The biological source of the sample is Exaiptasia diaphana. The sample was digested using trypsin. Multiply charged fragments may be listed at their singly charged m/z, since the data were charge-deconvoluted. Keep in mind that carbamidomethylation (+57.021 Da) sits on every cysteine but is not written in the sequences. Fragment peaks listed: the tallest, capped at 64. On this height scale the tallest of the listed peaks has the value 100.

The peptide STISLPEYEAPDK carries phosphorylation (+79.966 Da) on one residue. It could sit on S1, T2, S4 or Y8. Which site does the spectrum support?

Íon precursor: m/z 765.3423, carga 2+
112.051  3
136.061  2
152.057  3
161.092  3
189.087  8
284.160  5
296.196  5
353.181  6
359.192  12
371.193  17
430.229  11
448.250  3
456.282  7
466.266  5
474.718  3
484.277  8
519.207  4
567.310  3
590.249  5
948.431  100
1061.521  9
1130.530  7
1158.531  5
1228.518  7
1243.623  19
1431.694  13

It is on S4, making the peptide STIS(ph)LPEYEAPDK. With the modification on S4 there is a fit to b2 at 189.087 and y10 at 1228.518; with it on T2 there is not. The ion evidence from b2 at 189.087 and y10 at 1228.518 matches a modified S4 and not a modification on S1. y8++ at 474.718, y8 at 948.431 and y9 at 1061.521 can be matched with the modification on S4, but not with it on Y8.

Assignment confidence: 99%
Annotated peaks:
* 161.092 = a2
* 189.087 = b2
* 284.160 = b3-H2O
* 359.192 = y3
* 371.193 = b4-H3PO4
* 430.229 = y4
* 474.718 = y8++
* 484.277 = b5-H3PO4
* 519.207 = int(PEYE)
* 590.249 = int(PEYEA)
* 948.431 = y8
* 1061.521 = y9
* 1130.530 = y10-H3PO4
* 1228.518 = y10
* 1243.623 = y11-H3PO4